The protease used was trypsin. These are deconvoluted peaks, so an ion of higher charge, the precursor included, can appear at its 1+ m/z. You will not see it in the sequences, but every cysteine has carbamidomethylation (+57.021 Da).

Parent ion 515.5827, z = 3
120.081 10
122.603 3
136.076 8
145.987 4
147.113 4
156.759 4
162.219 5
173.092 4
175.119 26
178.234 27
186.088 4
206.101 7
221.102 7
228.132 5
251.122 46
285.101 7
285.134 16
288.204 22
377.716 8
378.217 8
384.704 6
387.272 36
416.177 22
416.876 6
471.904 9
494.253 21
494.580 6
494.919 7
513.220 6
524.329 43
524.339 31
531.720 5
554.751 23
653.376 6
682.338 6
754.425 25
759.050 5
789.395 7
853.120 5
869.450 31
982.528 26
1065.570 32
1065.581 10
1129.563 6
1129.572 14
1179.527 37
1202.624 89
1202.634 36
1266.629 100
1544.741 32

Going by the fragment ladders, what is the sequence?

With m/z 515.5827 and charge 3+, the precursor has a neutral mass of 1543.726 Da.

Beginning at water plus a proton (19.018), read the y ions from the C-terminus:
y1 175.119: +156.101 = R
y2 288.204: +113.085 = L/I
y3 387.272: +99.068 = V
y4 524.329: +137.057 = H
y5 653.376: +129.047 = E
y6 754.425: +101.049 = T
y7 869.450: +115.025 = D
y8 982.528: +113.078 = L/I
y9 1129.563: +147.035 = M(+15.99)
y10 1266.629: +137.066 = H
Gap from the last y ion to MH+: 278.10 = maybe D + Y, or F + M; order not shown

What the steps support is <gap 278.10>HM[Oxidation]LDTEHVLR; they leave the rest open. Any L could be I.

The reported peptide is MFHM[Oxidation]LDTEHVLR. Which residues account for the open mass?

The gap of 278.10 is MF, calculated 278.109.
Calculated mass 1543.728 Da; observed 1543.726 Da.

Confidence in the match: 0.99
Matched peaks: 120.081 (imm F) | 175.119 (y1) | 251.122 (a2) | 285.101 (internal HM[Oxidation]) | 285.134 (internal FH) | 288.204 (y2) | 377.716 (y6^2+) | 387.272 (y3) | 416.177 (b3) | 471.904 (y11^3+) | 494.253 (precursor-CH4SO^3+) | 524.329 (y4) | 653.376 (y5) | 754.425 (y6) | 869.450 (y7) | 982.528 (y8) | 1065.570 (y9-CH4SO) | 1129.563 (y9) | 1202.634 (y10-CH4SO) | 1266.629 (y10) | 1544.741 (precursor)